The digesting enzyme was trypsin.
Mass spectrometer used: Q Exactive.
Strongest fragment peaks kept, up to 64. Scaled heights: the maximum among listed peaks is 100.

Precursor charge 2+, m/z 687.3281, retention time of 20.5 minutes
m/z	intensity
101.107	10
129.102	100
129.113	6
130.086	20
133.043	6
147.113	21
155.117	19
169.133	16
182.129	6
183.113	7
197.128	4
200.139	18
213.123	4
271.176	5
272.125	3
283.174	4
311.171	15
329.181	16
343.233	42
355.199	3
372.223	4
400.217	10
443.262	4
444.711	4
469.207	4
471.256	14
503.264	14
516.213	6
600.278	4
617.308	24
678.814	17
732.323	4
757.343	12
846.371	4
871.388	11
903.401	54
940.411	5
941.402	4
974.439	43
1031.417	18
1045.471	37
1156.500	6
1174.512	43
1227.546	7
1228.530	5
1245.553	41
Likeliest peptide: KAEAAGNDNC(cam)PVK (prob. 99%)
Theoretical neutral mass: 1372.6405 Da; Error: +0.8 ppm; Matched intensity: 92%; Cleavages seen: 10 of 12; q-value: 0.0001; Residues whose order the peaks leave open: N7-D8, P11-V12
Ion assignments:
101.107	10	a1
129.102	100	y1-H2O
129.113	6	?
130.086	20	y1-NH3
133.043	6	imm. C(cam)
147.113	21	y1
155.117	19	?
169.133	16	int PV-CO
182.129	6	b2-H2O
183.113	7	b2-NH3
197.128	4	int PV
200.139	18	b2
213.123	4	?
271.176	5	?
272.125	3	int AEA
283.174	4	?
311.171	15	b3-H2O
329.181	16	b3
343.233	42	y3
355.199	3	?
372.223	4	a4
400.217	10	b4
443.262	4	a5
444.711	4	?
469.207	4	?
471.256	14	b5
503.264	14	y4
516.213	6	b10^2
600.278	4	y5-NH3
617.308	24	y5
678.814	17	parent-NH3^2
732.323	4	?
757.343	12	b8
846.371	4	y7
871.388	11	b9
903.401	54	y8
940.411	5	?
941.402	4	?
974.439	43	y9
1031.417	18	b10
1045.471	37	y10
1156.500	6	y11-H2O
1174.512	43	y11
1227.546	7	b12
1228.530	5	y12-NH3
1245.553	41	y12